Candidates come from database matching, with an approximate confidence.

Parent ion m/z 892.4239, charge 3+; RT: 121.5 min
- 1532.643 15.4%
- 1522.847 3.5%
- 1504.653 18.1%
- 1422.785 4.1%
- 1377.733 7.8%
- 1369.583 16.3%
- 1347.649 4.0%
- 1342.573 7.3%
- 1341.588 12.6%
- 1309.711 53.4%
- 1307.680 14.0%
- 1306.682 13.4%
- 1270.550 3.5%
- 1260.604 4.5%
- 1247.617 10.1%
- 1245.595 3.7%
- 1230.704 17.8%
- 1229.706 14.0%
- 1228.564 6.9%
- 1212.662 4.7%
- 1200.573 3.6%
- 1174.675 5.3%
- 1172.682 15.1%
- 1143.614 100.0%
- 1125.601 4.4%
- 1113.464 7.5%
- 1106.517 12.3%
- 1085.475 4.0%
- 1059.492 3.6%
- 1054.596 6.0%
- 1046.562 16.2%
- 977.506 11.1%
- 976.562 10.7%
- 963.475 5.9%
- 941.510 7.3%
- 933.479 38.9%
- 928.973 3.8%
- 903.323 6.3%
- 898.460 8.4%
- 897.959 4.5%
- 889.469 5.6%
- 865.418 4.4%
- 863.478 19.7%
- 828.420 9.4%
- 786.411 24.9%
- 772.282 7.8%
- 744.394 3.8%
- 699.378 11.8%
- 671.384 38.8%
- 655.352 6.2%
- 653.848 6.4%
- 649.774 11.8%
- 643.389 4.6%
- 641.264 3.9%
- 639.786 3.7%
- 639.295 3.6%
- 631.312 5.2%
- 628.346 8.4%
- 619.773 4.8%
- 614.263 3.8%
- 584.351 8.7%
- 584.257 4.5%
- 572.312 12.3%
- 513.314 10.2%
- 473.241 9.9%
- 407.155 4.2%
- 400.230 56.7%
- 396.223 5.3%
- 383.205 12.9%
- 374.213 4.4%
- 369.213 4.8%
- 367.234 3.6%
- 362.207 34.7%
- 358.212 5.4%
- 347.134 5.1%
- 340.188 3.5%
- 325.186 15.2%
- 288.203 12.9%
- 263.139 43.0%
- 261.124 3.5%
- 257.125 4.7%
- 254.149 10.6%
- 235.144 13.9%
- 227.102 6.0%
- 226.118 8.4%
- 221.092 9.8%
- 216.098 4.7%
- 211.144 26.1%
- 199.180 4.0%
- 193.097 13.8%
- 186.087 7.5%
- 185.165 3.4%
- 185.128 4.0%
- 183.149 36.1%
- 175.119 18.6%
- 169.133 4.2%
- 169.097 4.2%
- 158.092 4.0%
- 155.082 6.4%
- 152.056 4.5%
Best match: GYGSVGNDMPINAAYPLFDSAIPQR with a sodium ion in place of a proton (+21.982 Da); the site is not settled [90%]
Species: Ruegeria pomeroyi
Observed mass: 2674.250 Da
Identified fragments:
ion	m/z
y(10)	1143.614
y(3)	400.230
y(8)	933.479
y(6)	671.384
int PI-CO	183.149
int PI	211.144
y(7)	786.411
y(1)	175.119
a(15)	1504.653
b(14)	1369.583
y(9)	1046.562
b(15)	1532.643
int PIN	325.186
y(11) 13C	1307.680
a(2)	193.097
y(11)	1306.682
y(3)-NH3	383.205
a(14)	1341.588
y(10)^2	572.312
y(20)^2	1106.517
y(4)	513.314
int PLFD	473.241
b(2)	221.092
y(5)	584.351
int PQ	226.118
b(8)	772.282
b(11)	1113.464
int NA	186.087
y(11)^2	653.848
b(9)	903.323
int PLF	358.212
int PINA	396.223
int PLFDSA	631.312
b(4)-H2O	347.134
int SAIP	369.213
int NAA	257.125
y(10)-H2O	1125.601
int AI	185.128
y(1)-NH3	158.092
a(11)	1085.475
int YP	261.124

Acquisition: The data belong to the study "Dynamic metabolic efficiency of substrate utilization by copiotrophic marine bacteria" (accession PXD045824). Species listed for the study: Alteromonas macleodii and Ruegeria pomeroyi DSS-3. Conditions of this sample: strain: DSS-3; material: cells; medium: glucose + acetate. Digested with trypsin. The instrument was Orbitrap Fusion.